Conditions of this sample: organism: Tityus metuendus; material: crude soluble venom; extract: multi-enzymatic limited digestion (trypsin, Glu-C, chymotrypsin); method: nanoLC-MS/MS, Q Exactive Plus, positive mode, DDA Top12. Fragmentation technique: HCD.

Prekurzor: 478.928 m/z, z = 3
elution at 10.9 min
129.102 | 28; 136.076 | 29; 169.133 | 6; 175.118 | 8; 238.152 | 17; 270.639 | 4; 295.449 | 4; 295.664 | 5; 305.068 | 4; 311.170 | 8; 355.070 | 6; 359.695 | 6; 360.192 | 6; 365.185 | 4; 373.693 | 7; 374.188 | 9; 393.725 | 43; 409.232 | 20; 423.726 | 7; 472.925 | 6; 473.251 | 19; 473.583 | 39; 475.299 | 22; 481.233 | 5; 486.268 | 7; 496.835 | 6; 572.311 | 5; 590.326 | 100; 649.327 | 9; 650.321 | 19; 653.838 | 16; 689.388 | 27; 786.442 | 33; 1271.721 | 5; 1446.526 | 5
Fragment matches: 175.118 is y1, 475.299 is y4, 238.152 is y4²⁺, 590.326 is y5, 295.664 is y5²⁺, 689.388 is y6, 786.442 is y7, 393.725 is y7²⁺, 653.838 is y11²⁺, 129.102 is b2²⁺, 486.268 is b4, 649.327 is b5, 373.693 is b6²⁺, 572.311 is y5-H2O, 365.185 is b6-NH3²⁺, 472.925 is precursor-H2O³⁺, 473.251 is precursor-NH3³⁺, 360.192 is internal YPV, 136.076 is Y immonium
Proposed peptide: KKNDYPVDTAKR
Confidence: 99%
Molecular formula: C62H103N19O20 | Monoisotopic mass: 1433.7627 Da | Cleavages seen: 8 of 11 | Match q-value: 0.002 | Order not fixed by the main ion series: N3-D4, T9-K11